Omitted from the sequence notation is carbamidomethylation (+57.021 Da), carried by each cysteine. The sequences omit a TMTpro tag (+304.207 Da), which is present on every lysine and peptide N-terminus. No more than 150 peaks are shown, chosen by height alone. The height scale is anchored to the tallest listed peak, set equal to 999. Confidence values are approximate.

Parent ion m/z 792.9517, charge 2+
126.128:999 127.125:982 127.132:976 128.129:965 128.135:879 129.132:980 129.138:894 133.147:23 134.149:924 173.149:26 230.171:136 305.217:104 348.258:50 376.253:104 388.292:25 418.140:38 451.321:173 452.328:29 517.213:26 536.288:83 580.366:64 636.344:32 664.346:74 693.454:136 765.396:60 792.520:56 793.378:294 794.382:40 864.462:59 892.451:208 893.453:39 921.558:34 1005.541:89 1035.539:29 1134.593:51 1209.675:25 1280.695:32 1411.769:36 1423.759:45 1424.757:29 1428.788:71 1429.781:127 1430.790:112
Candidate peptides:
1. ACQEVLEK 99%
Mods: only the fixed ones; Molecular formula: C56[13C]14H119N13[15N]4O21S; Calculated mass: 1583.8838 Da; Precursor mass error: +3.2 ppm; Share of listed intensity explained: 89%; Cleavages seen: 6 of 7; Source protein: Phosphatidylinositol 4-kinase beta (Pi4kb, Q8BKC8)
Peak annotations: 126.128 = tag reporter, 127.125 = tag reporter, 127.132 = tag reporter, 128.129 = tag reporter, 128.135 = tag reporter, 129.132 = tag reporter, 129.138 = tag reporter, 133.147 = tag reporter, 134.149 = tag reporter, 305.217 = cleaved tag, 348.258 = a1, 376.253 = b1, 418.140 = int CQE, 451.321 = y1, 452.328 = y1+i, 517.213 = int CQEV, 536.288 = b2, 580.366 = y2, 636.344 = a3, 664.346 = b3, 693.454 = y3, 864.462 = a5, 892.451 = b5, 893.453 = b5+i, 921.558 = y5, 1005.541 = b6, 1134.593 = b7, 1209.675 = y7

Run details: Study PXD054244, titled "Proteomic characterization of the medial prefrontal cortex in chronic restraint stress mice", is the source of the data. Organism(s): Mus musculus. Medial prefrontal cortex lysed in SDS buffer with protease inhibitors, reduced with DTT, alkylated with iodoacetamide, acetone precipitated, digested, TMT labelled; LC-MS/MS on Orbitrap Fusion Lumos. Conditions of this sample: material: medial prefrontal cortex. Digestion: trypsin. For these measurements the instrument was Orbitrap Fusion Lumos.